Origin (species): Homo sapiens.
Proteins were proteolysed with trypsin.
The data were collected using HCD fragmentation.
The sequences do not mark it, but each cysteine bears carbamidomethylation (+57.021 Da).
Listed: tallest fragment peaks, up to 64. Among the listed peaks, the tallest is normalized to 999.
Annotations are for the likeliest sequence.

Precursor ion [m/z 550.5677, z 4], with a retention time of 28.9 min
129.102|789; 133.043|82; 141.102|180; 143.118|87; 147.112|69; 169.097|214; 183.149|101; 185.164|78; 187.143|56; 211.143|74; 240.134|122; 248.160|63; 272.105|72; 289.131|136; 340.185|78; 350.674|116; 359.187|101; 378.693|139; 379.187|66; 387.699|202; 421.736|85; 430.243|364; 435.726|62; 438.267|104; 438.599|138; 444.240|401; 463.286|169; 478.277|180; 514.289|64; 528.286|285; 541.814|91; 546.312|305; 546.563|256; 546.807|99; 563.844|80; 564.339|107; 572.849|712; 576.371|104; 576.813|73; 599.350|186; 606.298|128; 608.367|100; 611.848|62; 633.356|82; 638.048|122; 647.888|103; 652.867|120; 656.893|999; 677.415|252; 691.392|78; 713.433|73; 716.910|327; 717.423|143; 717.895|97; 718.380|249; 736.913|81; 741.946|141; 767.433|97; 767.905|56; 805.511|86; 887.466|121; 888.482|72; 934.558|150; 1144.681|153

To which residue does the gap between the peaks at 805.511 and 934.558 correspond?
Observed 129.047, residue mass 129.043, matched to glutamate (E).

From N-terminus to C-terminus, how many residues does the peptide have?
Residue count: 20.

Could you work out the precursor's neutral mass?
Multiplying (m/z − 1.00728) by 4 gives a neutral mass of 2198.242 Da.

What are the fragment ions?
147.112 -> y1 +K, 248.160 -> y2 +T, 463.286 -> y4 +SK, 576.371 -> y5 +I, 677.415 -> y6 +T, 805.511 -> y7 +K, 934.558 -> y8 +E, 1144.681 -> y10 +PI, 572.849 -> y10^2+, 608.367 -> y11^2+ +A, 656.893 -> y12^2+ +P, 438.267 -> y12^3+, 713.433 -> y13^2+ +L, 741.946 -> y14^2+ +G, 289.131 -> b2 +CK, 359.187 -> b6^2+, 387.699 -> b7^2+ +G, 887.466 -> b8 +L, 444.240 -> b8^2+, 528.286 -> b10^2+ +PA, 576.813 -> b11^2+ +P, 633.356 -> b12^2+ +I, 129.102 -> y1-H2O, 563.844 -> y10-H2O^2+, 564.339 -> y10-NH3^2+, 647.888 -> y12-H2O^2+, 272.105 -> b2-NH3, 350.674 -> b6-NH3^2+, 378.693 -> b7-H2O^2+, 379.187 -> b7-NH3^2+, 435.726 -> b8-NH3^2+, 133.043 -> a1, 546.312 -> precursor-NH3^4+, 141.102 -> internal PA-CO, 169.097 -> internal PA, 183.149 -> internal LP-CO, 211.143 -> internal LP, 340.185 -> internal PIE, 438.599 -> y12^3+ M+1, 546.563 -> precursor-NH3^4+ M+1

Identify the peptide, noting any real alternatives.
CKVSNKGLPAPIEKTISKTK
Conf.: 99%

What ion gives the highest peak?
The peak at m/z 656.893 is y12^2+: the last 12 residues (PAPIEKTISKTK), charge 2+.